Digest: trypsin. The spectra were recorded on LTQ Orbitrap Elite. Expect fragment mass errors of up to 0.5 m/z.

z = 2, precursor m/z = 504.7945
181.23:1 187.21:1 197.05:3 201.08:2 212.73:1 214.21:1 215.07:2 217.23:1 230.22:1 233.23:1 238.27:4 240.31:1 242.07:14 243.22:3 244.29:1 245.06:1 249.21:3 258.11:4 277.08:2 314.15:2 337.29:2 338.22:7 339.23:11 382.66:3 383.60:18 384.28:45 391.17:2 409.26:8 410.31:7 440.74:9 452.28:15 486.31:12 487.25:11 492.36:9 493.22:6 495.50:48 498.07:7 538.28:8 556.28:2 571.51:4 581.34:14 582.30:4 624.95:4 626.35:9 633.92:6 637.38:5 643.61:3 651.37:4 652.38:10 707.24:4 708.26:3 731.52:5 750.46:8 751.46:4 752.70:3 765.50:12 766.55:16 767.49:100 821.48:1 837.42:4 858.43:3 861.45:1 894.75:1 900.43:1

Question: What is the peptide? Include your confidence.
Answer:
1. AGIPVYAWK[Label:2H(4)] (confidence 98%)

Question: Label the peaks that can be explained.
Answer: y4 (571.51); y6 (767.49); y6^2+ (384.28); y7^2+ (440.74); b3 (242.07); b4 (339.23); b8 (858.43); y3-NH3 (391.17); y5-H2O (652.38); y6-NH3 (750.46); prec-H2O^2+ (495.50); y6-NH3 13C (751.46)

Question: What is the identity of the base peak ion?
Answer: That's y6 at m/z 767.49, in other words the last 6 residues (PVYAWK), charge 1+.

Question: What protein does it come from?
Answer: Adenosylhomocysteinase (AHCY, P23526), residues 95 to 103.